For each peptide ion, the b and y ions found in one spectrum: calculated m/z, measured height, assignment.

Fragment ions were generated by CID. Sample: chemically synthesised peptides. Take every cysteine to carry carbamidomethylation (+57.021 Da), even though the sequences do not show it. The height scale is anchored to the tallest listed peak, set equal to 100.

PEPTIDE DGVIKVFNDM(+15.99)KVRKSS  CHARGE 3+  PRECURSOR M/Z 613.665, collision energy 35
193.082 1 y2
239.143 1 y4++
257.155 1 b5++
272.124 23 b3
288.677 1 y5++
306.689 1 b6++
321.177 2 y3
352.724 4 y6++
380.224 1 b7++
385.208 8 b4
426.242 55 y7++
437.245 1 b8++
477.278 9 y4
513.303 6 b5
568.276 4 b10++
576.346 20 y5
614.311 1 y10++
632.324 29 b11++
663.845 61 y11++
681.858 2 b12++
704.441 9 y6
727.893 53 y12++
759.440 5 b7
784.435 100 y13++
823.956 9 b14++
833.969 4 y14++
851.477 5 y7
862.480 2 y15++
867.472 1 b15++
873.483 5 b8
966.504 1 y8
988.510 19 b9
1080.547 1 y9
1135.545 1 b10
1227.615 1 y10
1263.640 1 b11
1326.683 1 y11

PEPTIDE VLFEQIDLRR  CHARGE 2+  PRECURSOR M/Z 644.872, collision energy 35
213.160 9 b2
331.220 2 y2
336.711 1 y5++
360.228 7 b3
400.741 39 y6++
444.304 100 y3
465.262 7 y7++
489.271 8 b4
538.796 40 y8++
557.816 2 b9++
559.331 13 y4
595.338 20 y9++
617.329 17 b5
672.415 5 y5
730.413 12 b6
800.474 6 y6
845.440 35 b7
929.516 2 y7
958.524 2 b8
1076.585 4 y8
1114.625 34 b9

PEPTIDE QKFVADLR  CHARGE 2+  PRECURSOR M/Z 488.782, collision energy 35
175.119 3 y1
257.161 2 b2
287.171 1 y5++
288.203 100 y2
345.184 1 b6++
360.706 2 y6++
401.727 1 b7++
403.230 3 y3
404.229 5 b3
424.753 3 y7++
474.267 14 y4
503.298 1 b4
573.336 7 y5
574.335 3 b5
689.362 52 b6
720.404 27 y6
802.446 1 b7
848.499 1 y7

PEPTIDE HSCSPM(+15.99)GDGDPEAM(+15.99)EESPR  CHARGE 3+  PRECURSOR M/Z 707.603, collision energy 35
225.098 1 b2
272.172 8 y2
285.110 1 b5++
359.204 16 y3
382.666 2 y6++
385.129 2 b3
387.139 3 b7++
418.184 3 y7++
444.652 3 b8++
472.161 5 b4
473.163 2 b9++
488.246 6 y4
531.232 100 y9++
569.214 2 b5
579.203 4 b11++
588.745 4 y10++
617.256 13 y11++
617.289 13 y5
643.724 12 b12++
674.770 4 y12++
679.243 11 b13++
716.249 6 b6
752.760 6 b14++
764.324 12 y6
773.271 4 b7
776.798 1 y14++
817.282 9 b15++
825.325 2 y15++
835.361 7 y7
868.841 2 y16++
881.803 29 b16++
888.297 3 b8
925.319 22 b17++
945.319 2 b9
948.856 1 y17++
964.404 2 y8
973.846 1 b18++
992.372 1 y18++
1060.346 40 b10
1061.457 43 y9
1157.399 1 b11
1176.484 1 y10
1233.505 2 y11
1286.441 2 b12
1357.478 1 b13

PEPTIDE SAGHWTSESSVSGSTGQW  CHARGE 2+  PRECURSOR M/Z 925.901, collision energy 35
333.156 4 y2
353.157 3 b4
390.177 6 y3
491.225 10 y4
539.236 7 b5
565.249 1 b11++
578.257 6 y5
635.278 20 y6
637.276 2 b13++
640.284 16 b6
722.310 94 y7
727.316 10 b7
731.316 5 b15++
818.355 3 y15++
821.379 16 y8
823.856 57 b17++
846.866 19 y16++
856.358 34 b8
882.385 9 y17++
908.411 47 y9
943.390 20 b9
995.443 22 y10
1030.422 12 b10
1124.485 5 y11
1129.491 100 b11
1211.517 14 y12
1216.523 48 b12
1273.544 15 b13
1312.565 4 y13
1360.576 27 b14
1461.624 20 b15
1498.645 3 y14
1518.646 12 b16
1635.703 1 y15
1646.704 2 b17

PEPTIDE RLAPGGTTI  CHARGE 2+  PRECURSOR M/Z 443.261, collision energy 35
132.102 7 y1
219.645 1 b4++
233.150 24 y2
270.192 4 b2
327.190 1 b7++
334.197 3 y3
341.230 100 b3
377.714 33 b8++
391.219 1 y4
438.282 1 b4
495.304 1 b5
545.293 100 y6
552.325 5 b6
616.330 4 y7
653.373 32 b7
729.414 1 y8
754.421 50 b8

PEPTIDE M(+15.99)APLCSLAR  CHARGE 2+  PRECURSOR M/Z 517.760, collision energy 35
175.119 2 y1
219.080 20 b2
223.640 1 y4++
246.156 3 y2
303.655 1 y5++
316.133 1 b3
359.240 2 y3
360.197 1 y6++
408.723 59 y7++
429.217 3 b4
444.242 1 y8++
446.272 7 y4
589.247 3 b5
606.303 10 y5
676.279 1 b6
719.387 3 y6
789.363 5 b7
816.440 100 y7
860.400 2 b8
887.477 2 y8

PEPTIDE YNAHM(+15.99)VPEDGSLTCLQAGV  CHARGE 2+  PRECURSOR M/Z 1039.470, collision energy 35
349.151 1 b3
374.203 4 y4
486.210 3 b4
487.287 6 y5
537.221 2 b9++
609.248 1 b11++
633.245 9 b5
647.318 13 y6
665.790 2 b12++
716.314 3 b13++
732.313 58 b6
748.366 12 y7
796.329 7 b14++
829.366 3 b7
852.871 9 b15++
861.450 15 y8
900.916 9 y17++
916.901 68 b16++
948.482 7 y9
952.419 100 b17++
957.938 8 y18++
958.409 12 b8
980.930 38 b18++
1005.503 23 y10
1073.436 30 b9
1120.530 6 y11
1130.457 5 b10
1217.489 8 b11
1249.573 2 y12
1330.573 26 b12
1346.626 72 y13
1431.621 21 b13
1445.694 4 y14
1591.652 9 b14
1592.729 6 y15
1704.736 26 b15
1729.788 2 y16
1800.825 1 y17
1832.794 1 b16
1914.868 1 y18

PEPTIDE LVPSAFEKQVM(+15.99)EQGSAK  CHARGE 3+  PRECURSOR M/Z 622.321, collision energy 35
213.160 6 b2
218.150 3 y2
305.182 1 y3
310.156 1 y6++
310.213 1 b3
362.203 1 y4
397.245 3 b4
433.208 1 y8++
436.747 2 b8++
468.282 5 b5
490.262 4 y5
497.237 1 y9++
500.777 6 b9++
550.311 10 b10++
561.285 2 y10++
625.806 1 y11++
688.350 1 b12++
699.340 2 y12++
734.859 4 y13++
744.393 5 b7
752.379 1 b13++
766.340 2 y7
778.375 4 y14++
780.890 1 b14++
824.406 2 b15++
826.901 100 y15++
859.925 6 b16++
865.408 2 y8
872.488 2 b8
876.435 2 y16++
993.467 1 y9
1000.546 1 b9
1121.562 1 y10
1246.650 1 b11

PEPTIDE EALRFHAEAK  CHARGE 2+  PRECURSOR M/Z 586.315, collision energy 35
201.087 6 b2
218.150 33 y2
278.148 1 y5++
309.174 1 b5++
314.171 1 b3
347.193 6 y3
351.682 1 y6++
377.703 6 b6++
413.222 15 b7++
418.230 20 y4
429.733 1 y7++
470.272 8 b4
477.743 76 b8++
486.275 6 y8++
513.262 77 b9++
521.793 42 y9++
555.289 10 y5
617.341 7 b5
702.357 8 y6
754.399 34 b6
825.437 28 b7
858.458 3 y7
954.479 100 b8
971.542 1 y8
1025.516 31 b9
1042.579 3 y9

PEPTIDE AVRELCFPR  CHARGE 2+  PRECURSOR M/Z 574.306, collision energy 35
171.113 3 b2
175.119 8 y1
272.172 26 y2
285.174 2 b5++
290.139 1 y4++
327.214 19 b3
365.189 2 b6++
411.202 4 y6++
419.240 19 y3
438.723 5 b7++
456.257 22 b4
487.250 3 b8++
489.253 20 y7++
538.787 9 y8++
569.341 9 b5
579.271 16 y4
692.355 67 y5
729.371 29 b6
821.397 80 y6
876.440 100 b7
973.492 17 b8
977.499 1 y7
1076.567 1 y8

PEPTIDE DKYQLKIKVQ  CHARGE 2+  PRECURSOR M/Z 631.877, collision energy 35
244.129 7 b2
246.145 13 y2
308.213 1 y5++
364.755 1 y6++
374.240 19 y3
407.193 10 b3
428.784 1 y7++
445.261 1 b7++
487.324 19 y4
509.308 9 b8++
510.316 39 y8++
535.251 6 b4
558.842 58 b9++
574.364 100 y9++
615.419 44 y5
648.335 9 b5
728.503 26 y6
776.430 12 b6
856.561 18 y7
889.514 24 b7
1017.609 21 b8
1019.625 26 y8
1116.678 31 b9
1147.720 1 y9

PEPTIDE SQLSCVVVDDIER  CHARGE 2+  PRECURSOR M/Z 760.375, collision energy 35
216.098 5 b2
304.162 6 y2
329.182 13 b3
416.214 6 b4
417.246 9 y3
423.222 1 y7++
532.273 24 y4
552.771 2 y9++
576.245 7 b5
596.287 2 y10++
647.299 80 y5
652.829 12 y11++
675.313 24 b6
716.859 2 y12++
746.368 89 y6
774.381 16 b7
845.436 100 y7
873.450 30 b8
944.505 37 y8
988.477 9 b9
1103.504 5 b10
1104.535 36 y9
1191.567 57 y10
1216.588 5 b11
1304.651 33 y11
1345.630 5 b12
1432.710 1 y12

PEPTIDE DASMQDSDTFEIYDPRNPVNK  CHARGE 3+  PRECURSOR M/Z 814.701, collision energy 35
261.156 1 y2
274.103 5 b3
286.164 1 y5++
360.224 1 y3
405.144 6 b4
412.741 21 y7++
470.254 6 y8++
533.202 5 b5
551.786 5 y9++
571.320 8 y5
608.328 8 y10++
648.229 8 b6
672.849 5 y11++
727.421 3 y6
735.261 6 b7
746.383 10 y12++
796.907 39 y13++
824.474 11 y7
850.288 2 b8
897.936 40 y15++
936.391 2 b16++
939.501 3 y8
951.336 2 b9
955.450 100 y16++
1041.939 2 b18++
1091.473 2 b19++
1098.404 3 b10
1102.564 2 y9
1128.516 32 y19++
1148.495 1 b20++
1164.034 1 y20++
1215.648 4 y10
1227.447 2 b11
1340.531 2 b12
1344.691 1 y11
1491.759 1 y12
1503.594 1 b13
1592.807 1 y13
1618.621 1 b14
1909.893 1 y16